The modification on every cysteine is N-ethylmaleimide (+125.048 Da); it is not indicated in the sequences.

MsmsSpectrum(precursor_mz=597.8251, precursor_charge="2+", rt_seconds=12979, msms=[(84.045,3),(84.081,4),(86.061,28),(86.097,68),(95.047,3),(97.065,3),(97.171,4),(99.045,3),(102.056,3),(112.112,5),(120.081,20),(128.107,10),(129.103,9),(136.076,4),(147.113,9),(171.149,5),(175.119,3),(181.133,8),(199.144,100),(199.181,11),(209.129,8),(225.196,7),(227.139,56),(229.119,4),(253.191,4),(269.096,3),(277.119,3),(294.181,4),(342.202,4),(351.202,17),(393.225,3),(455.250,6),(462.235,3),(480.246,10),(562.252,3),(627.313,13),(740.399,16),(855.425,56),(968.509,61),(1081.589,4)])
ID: [Acetyl]-ALIDLFEGFK (likely)
Fragment ions: 147.113 [y(1)], 294.181 [y(2)], 351.202 [y(3)], 480.246 [y(4)], 627.313 [y(5)], 740.399 [y(6)], 855.425 [y(7)], 968.509 [y(8)], 1081.589 [y(9)], 227.139 [b(2)], 455.250 [b(4)], 129.103 [y(1)-H2O], 462.235 [y(4)-H2O], 209.129 [b(2)-H2O], 86.061 [a(1)], 199.144 [a(2)], 229.119 [internal ID], 277.119 [internal FE], 342.202 [internal LID], 84.045 [E-H2O immonium], 84.081 [K-NH3 immonium], 86.097 [L/I immonium], 102.056 [E immonium], 120.081 [F immonium]

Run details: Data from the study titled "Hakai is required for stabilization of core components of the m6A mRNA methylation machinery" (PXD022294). Organism: Drosophila melanogaster. Conditions of this sample: strain: S2R+; material: cells; genotype: control knockdown (lacZ dsRNA). Digestion protease: trypsin. Run on Q Exactive Plus, fragmented with HCD.